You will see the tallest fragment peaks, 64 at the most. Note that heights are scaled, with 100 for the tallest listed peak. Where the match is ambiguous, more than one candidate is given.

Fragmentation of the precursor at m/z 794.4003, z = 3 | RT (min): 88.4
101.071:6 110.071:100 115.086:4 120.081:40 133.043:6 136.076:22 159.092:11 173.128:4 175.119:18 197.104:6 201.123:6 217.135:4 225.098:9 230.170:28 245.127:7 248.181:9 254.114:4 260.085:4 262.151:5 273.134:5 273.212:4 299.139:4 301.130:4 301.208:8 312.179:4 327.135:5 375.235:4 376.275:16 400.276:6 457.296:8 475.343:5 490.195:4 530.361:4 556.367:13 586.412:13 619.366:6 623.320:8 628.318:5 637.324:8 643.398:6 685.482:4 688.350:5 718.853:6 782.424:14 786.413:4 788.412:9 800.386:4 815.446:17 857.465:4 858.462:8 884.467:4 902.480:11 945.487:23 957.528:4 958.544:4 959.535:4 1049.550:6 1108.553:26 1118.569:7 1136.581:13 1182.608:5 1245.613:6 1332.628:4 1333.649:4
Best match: (tmt)-AVGVSGDSFSHYYYMILSR 0.99
Molecular formula: C106[13C]4H162N25[15N]O31S
Theoretical neutral mass: 2380.1725 Da
Matched intensity: 75%
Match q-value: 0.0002
Residues the ladder does not order: G6-D7, M15-I16
Matched peaks:
175.119,y1 +R
262.151,y2 +S
375.235,y3 +L
619.366,y5 +MI
782.424,y6 +Y
945.487,y7 +Y
1108.553,y8 +Y
1245.613,y9 +H
301.208,b1 +(tmt)-A
400.276,b2 +V
457.296,b3 +G
556.367,b4 +V
643.398,b5 +S
815.446,b7 +GD
902.480,b8 +S
1049.550,b9 +F
1136.581,b10 +S
637.324,b11(2+) +H
718.853,b12(2+) +Y
800.386,b13(2+) +Y
245.127,y2-NH3
884.467,b8-H2O
1118.569,b10-H2O
628.318,b11-H2O(2+)
273.212,a1
173.128,LS-CO internal
197.104,SH-CO internal
201.123,LS internal
225.098,SH internal
273.134,HY-CO internal
299.139,YY-CO internal
301.130,HY internal
327.135,YY internal
490.195,YYY internal
110.071,immonium H
120.081,immonium F
136.076,immonium Y
230.170,tag ion

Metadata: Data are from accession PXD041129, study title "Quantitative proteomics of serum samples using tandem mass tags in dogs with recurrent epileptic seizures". Taxonomy: Canis lupus. Sample details: material: serum. Enzyme: trypsin. Instrument | Q Exactive.